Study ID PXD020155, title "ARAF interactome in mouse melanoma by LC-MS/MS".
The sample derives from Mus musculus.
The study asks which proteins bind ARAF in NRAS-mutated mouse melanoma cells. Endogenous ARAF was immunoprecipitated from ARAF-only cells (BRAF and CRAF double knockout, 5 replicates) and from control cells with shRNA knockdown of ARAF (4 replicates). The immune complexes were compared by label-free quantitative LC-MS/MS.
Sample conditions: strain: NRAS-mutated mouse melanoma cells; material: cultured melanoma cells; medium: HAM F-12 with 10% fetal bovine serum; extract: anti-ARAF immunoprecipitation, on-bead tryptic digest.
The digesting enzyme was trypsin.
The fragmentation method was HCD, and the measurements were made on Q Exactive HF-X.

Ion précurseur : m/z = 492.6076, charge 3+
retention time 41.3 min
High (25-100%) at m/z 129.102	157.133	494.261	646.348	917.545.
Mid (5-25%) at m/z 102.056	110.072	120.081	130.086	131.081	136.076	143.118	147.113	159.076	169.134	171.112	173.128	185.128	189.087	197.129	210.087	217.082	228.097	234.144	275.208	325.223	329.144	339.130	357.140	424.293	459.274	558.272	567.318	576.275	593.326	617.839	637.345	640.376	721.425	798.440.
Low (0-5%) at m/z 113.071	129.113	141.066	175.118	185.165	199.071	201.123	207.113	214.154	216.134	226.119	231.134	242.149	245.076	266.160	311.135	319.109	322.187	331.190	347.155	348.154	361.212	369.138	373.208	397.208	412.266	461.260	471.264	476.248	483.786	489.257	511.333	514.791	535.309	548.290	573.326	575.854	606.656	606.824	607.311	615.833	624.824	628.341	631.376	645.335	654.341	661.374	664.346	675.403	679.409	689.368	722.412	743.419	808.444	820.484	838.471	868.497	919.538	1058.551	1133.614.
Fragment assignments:
m/z 147.113: y1
m/z 234.144: y2
m/z 397.208: y3
m/z 494.261: y4
m/z 593.326: y5
m/z 721.425: y6
m/z 361.212: y6++
m/z 820.484: y7
m/z 917.545: y8
m/z 459.274: y8++
m/z 1133.614: y10
m/z 567.318: y10++
m/z 617.839: y11++
m/z 646.348: y12++
m/z 185.128: b2
m/z 242.149: b3
m/z 129.102: y1-H2O
m/z 130.086: y1-NH3
m/z 216.134: y2-H2O
m/z 476.248: y4-H2O
m/z 514.791: y9-H2O++
m/z 637.345: y12-H2O++
m/z 157.133: a2
m/z 214.154: a3
m/z 131.081: int GT-CO
m/z 141.066: int GT-H2O
m/z 143.118: int IG-CO
m/z 159.076: int GT
m/z 169.134: int PV-CO
m/z 171.112: int IG
m/z 189.087: int TS
m/z 197.129: int PV
m/z 199.071: int SE-H2O
m/z 217.082: int SE
m/z 325.223: int PVK
m/z 348.154: int PYS
m/z 424.293: int PVKV
m/z 102.056: imm E
m/z 136.076: imm Y
Best match: AIGTSEPVKVPYSK
Est. probability: 99%
PTMs: none
Elemental formula: C67H110N16O21
Theoretical neutral mass: 1474.8031 Da
Mass error: -1.5 ppm
Matched intensity: 66%
Bond coverage: 11 of 13
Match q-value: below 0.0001
Measured neutral mass: 1474.801 Da